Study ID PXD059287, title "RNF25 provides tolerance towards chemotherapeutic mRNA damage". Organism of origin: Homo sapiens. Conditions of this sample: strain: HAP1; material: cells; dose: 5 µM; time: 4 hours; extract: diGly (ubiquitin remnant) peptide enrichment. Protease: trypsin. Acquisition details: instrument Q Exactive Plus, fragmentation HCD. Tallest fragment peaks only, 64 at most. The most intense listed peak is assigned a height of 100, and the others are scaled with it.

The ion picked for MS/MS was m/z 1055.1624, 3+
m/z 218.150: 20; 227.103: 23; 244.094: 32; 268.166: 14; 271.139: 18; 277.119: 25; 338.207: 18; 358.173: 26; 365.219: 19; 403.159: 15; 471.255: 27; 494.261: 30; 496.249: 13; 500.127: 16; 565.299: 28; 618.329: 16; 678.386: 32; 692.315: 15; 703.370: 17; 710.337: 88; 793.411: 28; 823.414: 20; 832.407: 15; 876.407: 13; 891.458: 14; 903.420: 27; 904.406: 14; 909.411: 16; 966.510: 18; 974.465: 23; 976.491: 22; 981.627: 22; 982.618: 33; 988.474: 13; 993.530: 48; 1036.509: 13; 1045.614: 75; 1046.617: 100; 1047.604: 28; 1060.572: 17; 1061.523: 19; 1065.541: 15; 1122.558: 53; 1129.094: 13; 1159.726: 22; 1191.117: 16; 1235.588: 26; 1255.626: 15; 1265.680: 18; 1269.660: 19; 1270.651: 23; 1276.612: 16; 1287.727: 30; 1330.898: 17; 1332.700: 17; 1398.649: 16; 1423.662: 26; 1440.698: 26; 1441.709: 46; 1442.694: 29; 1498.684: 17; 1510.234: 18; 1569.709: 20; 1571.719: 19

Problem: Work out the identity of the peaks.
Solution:
218.150: y(2)
358.173: b(2)
365.219: y(3)
471.255: b(3)
494.261: y(4)
565.299: y(5)
678.386: y(6)
793.411: y(7)
903.420: b(7)
974.465: b(8)
976.491: y(9)-NH3
993.530: y(9)
1122.558: y(10)
1269.660: y(11)
1423.662: y(13)-NH3
1440.698: y(13)

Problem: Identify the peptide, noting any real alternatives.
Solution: {"DK(gg)LTEMAASSQGNFEGNFESLDLAEFAK": 0.99}

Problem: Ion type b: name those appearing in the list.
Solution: b2, b3, b7 and b8.

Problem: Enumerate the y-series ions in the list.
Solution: y2, y3, y4, y5, y6, y7, y9, y10, y11 and y13.

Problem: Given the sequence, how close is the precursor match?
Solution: The error is +6.4 ppm relative to the theoretical m/z of 1055.1557.

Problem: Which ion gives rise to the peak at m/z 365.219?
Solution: m/z 365.219: y(3), the last 3 residues (FAK), charge 1+.